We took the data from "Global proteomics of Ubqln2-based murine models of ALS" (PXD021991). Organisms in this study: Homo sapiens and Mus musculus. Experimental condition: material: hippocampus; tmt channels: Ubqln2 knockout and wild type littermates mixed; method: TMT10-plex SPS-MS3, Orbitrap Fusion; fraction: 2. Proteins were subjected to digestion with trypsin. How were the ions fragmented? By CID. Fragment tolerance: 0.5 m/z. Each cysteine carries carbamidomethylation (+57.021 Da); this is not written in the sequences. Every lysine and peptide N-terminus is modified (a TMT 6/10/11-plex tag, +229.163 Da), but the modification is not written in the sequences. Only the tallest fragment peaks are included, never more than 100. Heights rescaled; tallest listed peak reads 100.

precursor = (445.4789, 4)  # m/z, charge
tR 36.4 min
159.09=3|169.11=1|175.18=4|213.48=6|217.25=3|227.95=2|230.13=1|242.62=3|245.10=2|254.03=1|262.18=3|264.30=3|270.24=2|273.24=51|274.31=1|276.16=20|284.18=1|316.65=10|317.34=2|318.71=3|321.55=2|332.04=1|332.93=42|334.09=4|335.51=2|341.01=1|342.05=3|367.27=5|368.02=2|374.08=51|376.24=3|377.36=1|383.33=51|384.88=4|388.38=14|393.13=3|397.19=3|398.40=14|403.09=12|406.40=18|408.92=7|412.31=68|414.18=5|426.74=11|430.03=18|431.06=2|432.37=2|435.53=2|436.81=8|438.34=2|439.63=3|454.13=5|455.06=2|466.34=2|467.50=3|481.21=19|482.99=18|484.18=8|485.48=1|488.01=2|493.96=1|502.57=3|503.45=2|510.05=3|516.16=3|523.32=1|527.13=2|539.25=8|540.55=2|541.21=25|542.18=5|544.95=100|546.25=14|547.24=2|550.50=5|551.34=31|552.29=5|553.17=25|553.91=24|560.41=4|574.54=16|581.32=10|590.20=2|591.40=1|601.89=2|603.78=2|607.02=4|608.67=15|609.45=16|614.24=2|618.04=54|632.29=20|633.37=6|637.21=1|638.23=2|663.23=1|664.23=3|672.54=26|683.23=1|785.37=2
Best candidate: SHIAHWWSPDGTR
Est. probability: 99%
Could also be: n/a
Calculated mass: 1777.8851 Da
Precursor mass error: +0.8 ppm
Cleavages seen: 8 of 12
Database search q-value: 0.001
Protein's organism: Mus musculus
Measured neutral mass: 1777.886 Da
Order not fixed by the main ion series: S1-H2, I3-A4, P9-D10, T12-R13
Explained peaks: y2 at 276.16, y3 at 332.93, y5 at 544.95, y5²⁺ at 273.24, y6 at 632.29, y6²⁺ at 316.65, b2 at 454.13, b4 at 638.23, b5²⁺ at 388.38, b6²⁺ at 481.21, b7²⁺ at 574.54, b7³⁺ at 383.33, b8²⁺ at 618.04, b8³⁺ at 412.31, b10³⁺ at 482.99, y4-H2O at 430.03, y5-H2O at 527.13, b8-H2O²⁺ at 608.67, a3 at 539.25, immonium W at 159.09, y4-H2O iso1 at 431.06, b2 iso1 at 455.06, y6 iso1 at 633.37